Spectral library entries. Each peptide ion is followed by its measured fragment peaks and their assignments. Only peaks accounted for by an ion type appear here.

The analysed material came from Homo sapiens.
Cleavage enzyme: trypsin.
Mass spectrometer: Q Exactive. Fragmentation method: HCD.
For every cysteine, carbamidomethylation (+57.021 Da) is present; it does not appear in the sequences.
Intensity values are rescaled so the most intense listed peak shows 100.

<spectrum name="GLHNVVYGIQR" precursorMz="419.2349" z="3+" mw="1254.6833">
<masses>87.056 101.071 110.072 112.087 136.076 143.118 158.092 171.113 175.119 221.092 252.110 286.151 290.161 303.178 308.171 416.263 422.215 473.283 493.289 521.282 636.344</masses>
<heights>7 6 38 5 100 15 7 3 30 4 5 6 5 6 7 4 8 15 4 6 15</heights>
<ann>"immonium N" "immonium Q" "immonium H" "immonium R-NH3" "immonium Y" "a2" "y1-NH3" "b2" "y1" "internal YG" "internal HN" "y2-NH3" "b3-H2O" "y2" "b3" "y3" "b4" "y4" "a5" "b5" "y5"</ann>
</spectrum>
Confidence: 99%

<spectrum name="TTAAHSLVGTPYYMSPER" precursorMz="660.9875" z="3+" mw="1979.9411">
<masses>157.097 158.092 159.076 175.119 185.092 199.107 227.102 233.128 261.122 384.188 401.214 482.235 488.247 551.255 569.265 619.284 664.341 682.351 781.415 782.349 921.475 945.409 1042.451</masses>
<heights>17 24 21 100 18 14 18 60 27 32 19 14 57 19 38 61 23 23 24 72 18 49 41</heights>
<ann>"internal VG" "y1-NH3" "internal GT" "y1" "b2-H2O" "internal TP" "internal PE" "internal PY-CO" "internal PY" "y3-NH3" "y3" "b5" "y4" "b6-H2O" "b6" "y5" "b7-H2O" "b7" "b8" "y6" "b10-H2O" "y7" "y8"</ann>
</spectrum>
Confidence: 99%

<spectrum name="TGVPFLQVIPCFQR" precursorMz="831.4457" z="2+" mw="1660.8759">
<masses>120.081 133.043 159.078 175.119 258.146 358.211 486.272 707.328 820.410 919.486 1030.509 1047.531 1160.630</masses>
<heights>100 9 21 47 17 28 18 73 45 41 16 21 27</heights>
<ann>"immonium F" "immonium C(cam)" "b2" "y1" "b3" "internal PFL" "internal PFLQ" "y5" "y6" "y7" "y8-NH3" "y8" "y9"</ann>
</spectrum>
Confidence: 99%